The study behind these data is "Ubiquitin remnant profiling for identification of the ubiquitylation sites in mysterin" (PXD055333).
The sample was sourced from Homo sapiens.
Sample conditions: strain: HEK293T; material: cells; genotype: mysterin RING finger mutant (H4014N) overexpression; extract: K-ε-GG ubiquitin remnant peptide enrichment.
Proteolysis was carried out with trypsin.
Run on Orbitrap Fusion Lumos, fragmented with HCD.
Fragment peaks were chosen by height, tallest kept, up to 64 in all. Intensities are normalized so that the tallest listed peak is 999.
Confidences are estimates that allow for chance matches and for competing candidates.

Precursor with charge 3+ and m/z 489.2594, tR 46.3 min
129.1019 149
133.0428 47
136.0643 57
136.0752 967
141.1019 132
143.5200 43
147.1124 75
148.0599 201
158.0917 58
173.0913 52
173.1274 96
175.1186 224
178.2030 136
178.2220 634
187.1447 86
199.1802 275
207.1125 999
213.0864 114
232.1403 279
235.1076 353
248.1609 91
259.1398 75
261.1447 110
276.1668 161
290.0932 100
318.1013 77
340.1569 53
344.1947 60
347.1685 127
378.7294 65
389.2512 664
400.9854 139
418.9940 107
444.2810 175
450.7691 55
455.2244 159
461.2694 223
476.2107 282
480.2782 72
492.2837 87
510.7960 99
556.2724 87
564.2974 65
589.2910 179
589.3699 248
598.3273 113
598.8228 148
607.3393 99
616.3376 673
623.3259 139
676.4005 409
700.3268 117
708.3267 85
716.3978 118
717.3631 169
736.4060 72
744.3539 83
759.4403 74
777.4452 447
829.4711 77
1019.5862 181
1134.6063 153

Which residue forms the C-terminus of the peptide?
The residue is arginine (R).

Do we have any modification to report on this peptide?
Yes, this peptide carries a diglycine remnant of ubiquitin on K5.

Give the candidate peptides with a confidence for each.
{"YAPDK[GG]TSTVLTR": "99%"}

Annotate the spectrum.
136.0752  imm Y
158.0917  y1-NH3
175.1186  y1
207.1125  a2
213.0864  int PD
235.1076  b2
259.1398  y2-NH3
276.1668  y2
344.1947  int K[GG]T
389.2512  y3
455.2244  int PDK[GG]
556.2724  int PDK[GG]T
589.3699  y5
616.3376  y10(2+)
676.4005  y6
744.3539  int PDK[GG]TST
759.4403  y7-H2O
777.4452  y7
1019.5862  y8
1134.6063  y9

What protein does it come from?
PDZ and LIM domain protein 7 (PDLIM7, Q9NR12), residues 234 to 245.

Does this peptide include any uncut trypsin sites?
Count: 0.

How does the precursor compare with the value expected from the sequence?
The theoretical value, m/z 489.2597, yields a relative error of -0.6 ppm.